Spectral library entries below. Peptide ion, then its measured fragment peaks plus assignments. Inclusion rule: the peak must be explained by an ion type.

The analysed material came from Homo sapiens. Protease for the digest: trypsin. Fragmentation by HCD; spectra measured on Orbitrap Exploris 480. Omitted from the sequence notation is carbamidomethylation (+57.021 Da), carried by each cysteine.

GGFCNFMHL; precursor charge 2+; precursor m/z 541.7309
120.081 100 imm. F
133.044 14 imm. C(cam)
251.152 5 y2-H2O
262.120 6 b3
269.108 9 int. MH
269.162 37 y2
275.083 6 int. CN
400.205 9 y3
416.179 3 int. FMH
422.149 12 b4
547.272 7 y4
661.312 12 y5
804.323 4 y6-NH3
821.349 17 y6
Assignment confidence: 0.99